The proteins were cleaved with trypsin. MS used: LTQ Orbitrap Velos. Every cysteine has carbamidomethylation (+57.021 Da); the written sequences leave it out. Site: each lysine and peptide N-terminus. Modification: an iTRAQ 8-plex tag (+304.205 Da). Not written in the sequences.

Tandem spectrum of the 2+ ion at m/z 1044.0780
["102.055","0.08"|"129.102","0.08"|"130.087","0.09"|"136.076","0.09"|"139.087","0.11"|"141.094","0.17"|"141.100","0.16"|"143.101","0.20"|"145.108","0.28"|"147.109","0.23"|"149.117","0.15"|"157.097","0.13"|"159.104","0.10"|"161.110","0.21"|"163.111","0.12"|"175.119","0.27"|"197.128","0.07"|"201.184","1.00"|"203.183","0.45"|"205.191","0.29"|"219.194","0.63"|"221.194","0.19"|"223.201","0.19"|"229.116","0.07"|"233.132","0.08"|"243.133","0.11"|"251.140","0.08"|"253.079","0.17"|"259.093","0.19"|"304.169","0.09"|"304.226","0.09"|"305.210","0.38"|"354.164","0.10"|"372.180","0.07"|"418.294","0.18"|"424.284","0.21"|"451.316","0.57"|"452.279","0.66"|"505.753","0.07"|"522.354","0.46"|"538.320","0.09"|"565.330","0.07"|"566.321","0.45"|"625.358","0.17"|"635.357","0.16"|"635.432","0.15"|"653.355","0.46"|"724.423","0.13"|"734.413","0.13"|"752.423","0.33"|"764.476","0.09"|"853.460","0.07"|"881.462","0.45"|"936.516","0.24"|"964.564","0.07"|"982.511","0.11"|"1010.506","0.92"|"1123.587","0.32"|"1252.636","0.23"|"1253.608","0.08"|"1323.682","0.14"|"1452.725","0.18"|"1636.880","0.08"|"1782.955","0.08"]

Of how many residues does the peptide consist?
Residues: 13.

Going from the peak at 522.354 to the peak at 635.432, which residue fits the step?
The gap amounts to 113.078; the matching residue is leucine or isoleucine (L/I) at residue mass 113.084.

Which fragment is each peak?
- y1, 451.316
- y2, 522.354
- y3, 635.432
- y4, 764.476
- y6, 964.564
- b1, 452.279
- b2, 566.321
- b3, 653.355
- b4, 752.423
- b5, 881.462
- b6, 1010.506
- b7, 1123.587
- b8, 1252.636
- b9, 1323.682
- b10, 1452.725
- b4-H2O, 734.413
- a1, 424.284
- a2, 538.320
- a3, 625.358
- a4, 724.423
- a6, 982.511
- internal-VE, 229.116
- internal-EI, 243.133
- internal-EE, 259.093
- immonium E, 102.055
- cleaved tag, 305.210

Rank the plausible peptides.
FNSVEEIEAEIAK
Posterior probability: 99%

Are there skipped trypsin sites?
None.

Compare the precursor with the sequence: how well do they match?
Calculated m/z: 1044.0777; error: +0.3 ppm.

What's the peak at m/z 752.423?
Identity of m/z 752.423: b4 - the first 4 residues (FNSV), charge 1+.